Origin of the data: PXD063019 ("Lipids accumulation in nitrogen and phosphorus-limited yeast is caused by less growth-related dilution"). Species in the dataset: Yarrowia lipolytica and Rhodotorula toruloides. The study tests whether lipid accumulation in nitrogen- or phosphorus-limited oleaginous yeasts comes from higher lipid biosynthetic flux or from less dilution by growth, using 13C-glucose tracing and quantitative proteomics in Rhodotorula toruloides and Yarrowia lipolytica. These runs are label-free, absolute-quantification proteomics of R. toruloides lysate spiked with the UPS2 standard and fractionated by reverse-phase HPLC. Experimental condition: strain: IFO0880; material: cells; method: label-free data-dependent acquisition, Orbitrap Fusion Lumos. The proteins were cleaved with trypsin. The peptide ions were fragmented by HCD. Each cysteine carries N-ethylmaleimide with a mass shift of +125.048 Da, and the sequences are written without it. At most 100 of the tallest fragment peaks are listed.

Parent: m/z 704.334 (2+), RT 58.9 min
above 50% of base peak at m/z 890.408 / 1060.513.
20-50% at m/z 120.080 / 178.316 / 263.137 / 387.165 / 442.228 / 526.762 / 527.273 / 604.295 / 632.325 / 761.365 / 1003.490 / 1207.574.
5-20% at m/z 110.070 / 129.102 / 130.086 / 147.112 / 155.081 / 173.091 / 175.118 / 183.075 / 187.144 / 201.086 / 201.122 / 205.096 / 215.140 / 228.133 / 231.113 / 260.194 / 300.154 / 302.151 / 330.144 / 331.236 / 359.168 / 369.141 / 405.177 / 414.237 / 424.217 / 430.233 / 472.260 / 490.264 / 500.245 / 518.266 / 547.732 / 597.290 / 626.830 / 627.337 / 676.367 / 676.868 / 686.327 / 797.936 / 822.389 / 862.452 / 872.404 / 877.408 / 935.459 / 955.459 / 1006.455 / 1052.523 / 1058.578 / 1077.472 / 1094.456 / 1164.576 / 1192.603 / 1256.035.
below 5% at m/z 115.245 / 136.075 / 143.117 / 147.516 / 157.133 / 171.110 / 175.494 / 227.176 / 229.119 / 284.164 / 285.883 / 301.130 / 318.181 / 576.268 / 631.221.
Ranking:
1) EAFGLEEGEDALK (confidence 99%)
Chemical formula: C61H94N14O24
Calculated monoisotopic mass: 1406.6565 Da
Backbone bonds with an ion: 9 of 12
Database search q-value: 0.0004
From protein: N-acetyl-D-glucosamine kinase (FGENESH: predicted gene_13.150, A0A0K3CLD4)
Residues the ladder does not order: E1-A2, G8-D10
Interpreted peaks: imm. F = 120.080; y1-H2O = 129.102; y1-NH3 = 130.086; y1 = 147.112; a2 = 173.091; b2-H2O = 183.075; b2 = 201.086; FG internal = 205.096; y2 = 260.194; GLE internal = 300.154; FGL internal = 318.181; b3-H2O = 330.144; y3 = 331.236; b4-H2O = 387.165; b4 = 405.177; a5 = 490.264; b5-H2O = 500.245; b5 = 518.266; y11++ = 604.295; y6 = 632.325; y7 = 761.365; y8-H2O = 872.404; y8 = 890.408; y9 = 1003.490; y10 = 1060.513; y11 = 1207.574